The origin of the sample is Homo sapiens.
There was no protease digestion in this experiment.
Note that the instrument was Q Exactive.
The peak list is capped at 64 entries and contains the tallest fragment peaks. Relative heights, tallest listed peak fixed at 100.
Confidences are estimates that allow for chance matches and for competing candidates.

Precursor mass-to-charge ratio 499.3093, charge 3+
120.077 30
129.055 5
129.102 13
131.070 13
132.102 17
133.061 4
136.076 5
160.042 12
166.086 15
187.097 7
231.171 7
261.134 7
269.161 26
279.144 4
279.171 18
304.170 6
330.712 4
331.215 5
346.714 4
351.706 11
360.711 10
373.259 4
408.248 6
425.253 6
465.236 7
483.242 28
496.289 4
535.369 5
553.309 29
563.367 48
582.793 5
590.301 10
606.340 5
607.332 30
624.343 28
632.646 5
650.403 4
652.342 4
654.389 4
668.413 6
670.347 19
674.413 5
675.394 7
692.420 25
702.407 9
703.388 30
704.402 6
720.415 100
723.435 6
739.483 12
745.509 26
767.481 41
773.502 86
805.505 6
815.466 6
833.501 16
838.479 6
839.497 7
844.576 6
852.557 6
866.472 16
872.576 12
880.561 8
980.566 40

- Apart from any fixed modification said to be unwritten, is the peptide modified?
  None to report.

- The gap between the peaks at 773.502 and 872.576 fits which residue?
  The spacing comes out at 99.074. That corresponds to valine (V), residue mass 99.068.

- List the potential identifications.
  LPRPVPLVAGAGVHL - 99%

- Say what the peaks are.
  132.102 [y1+], 269.161 [y2+], 425.253 [y4+], 496.289 [y5+], 553.309 [y6+], 624.343 [y7+], 563.367 [b5+], 330.712 [b6++], 773.502 [b7+], 872.576 [b8+], 535.369 [a5+], 745.509 [a7+], 844.576 [a8+]